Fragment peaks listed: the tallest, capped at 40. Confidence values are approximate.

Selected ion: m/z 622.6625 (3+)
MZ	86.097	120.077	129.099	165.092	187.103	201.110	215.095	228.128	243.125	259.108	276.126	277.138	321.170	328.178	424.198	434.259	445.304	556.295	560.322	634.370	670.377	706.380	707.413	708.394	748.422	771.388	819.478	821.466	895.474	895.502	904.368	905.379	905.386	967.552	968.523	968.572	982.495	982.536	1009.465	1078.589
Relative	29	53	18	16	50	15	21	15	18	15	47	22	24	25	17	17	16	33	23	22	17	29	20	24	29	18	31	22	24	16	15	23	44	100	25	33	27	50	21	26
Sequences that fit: {"DVLEVSQLSFNSILSSK": 0.99}
Calculated mass: 1864.9782 Da | Error: -6.7 ppm | Matched intensity: 35% | Bond coverage: 10 of 16 | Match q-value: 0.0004 | Observed mass: 1864.966 Da
Explained peaks:
  86.10 Imm-L/I
  129.10 y(1)-H2O
  187.10 a(2)
  215.10 b(2)
  321.17 y(3)
  328.18 b(3)
  434.26 y(4)
  556.30 b(5)
  634.37 y(6)
  748.42 y(7)
  771.39 b(7)
  895.50 y(8)
  982.54 y(9)
  1078.59 y(10)-NH3

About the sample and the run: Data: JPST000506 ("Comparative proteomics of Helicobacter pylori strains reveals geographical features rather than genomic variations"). Sample details: organism: Helicobacter pylori. Protease for the digest: trypsin.